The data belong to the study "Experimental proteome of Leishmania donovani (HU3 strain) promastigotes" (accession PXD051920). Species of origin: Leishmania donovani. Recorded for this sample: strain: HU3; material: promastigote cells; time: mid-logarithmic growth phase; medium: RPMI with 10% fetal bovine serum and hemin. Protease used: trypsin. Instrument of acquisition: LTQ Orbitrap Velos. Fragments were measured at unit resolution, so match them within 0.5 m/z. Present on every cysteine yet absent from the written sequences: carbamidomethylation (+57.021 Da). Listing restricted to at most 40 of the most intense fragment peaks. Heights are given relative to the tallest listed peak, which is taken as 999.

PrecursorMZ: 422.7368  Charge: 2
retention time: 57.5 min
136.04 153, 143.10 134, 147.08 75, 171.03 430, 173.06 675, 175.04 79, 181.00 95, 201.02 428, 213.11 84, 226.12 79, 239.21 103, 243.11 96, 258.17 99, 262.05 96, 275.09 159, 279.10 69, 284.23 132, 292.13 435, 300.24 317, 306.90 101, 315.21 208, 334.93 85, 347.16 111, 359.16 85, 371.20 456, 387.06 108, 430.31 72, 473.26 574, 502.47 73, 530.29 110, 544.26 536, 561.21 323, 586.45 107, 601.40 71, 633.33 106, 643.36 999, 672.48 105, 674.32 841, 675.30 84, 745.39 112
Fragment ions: {"y1 +K": 147.08, "y3 +PA": 315.21, "y4 +D": 430.31, "y5 +M": 561.21, "y6 +I": 674.32, "y7 +A": 745.39, "b2 +VA": 171.03, "b3 +I": 284.23, "b5 +MD": 530.29, "y5-NH3": 544.26, "a2": 143.10, "y6 M+1": 675.30}
Suggested sequence: VAIMDPAK (99%)
PTMs: none | Theoretical neutral mass: 843.4524 Da | Explained intensity: 34% | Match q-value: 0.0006 | From protein: Hsp70 family protein (CGC20_25470, A0A504XPS1) | Location: 55-62 | Species: Leishmania donovani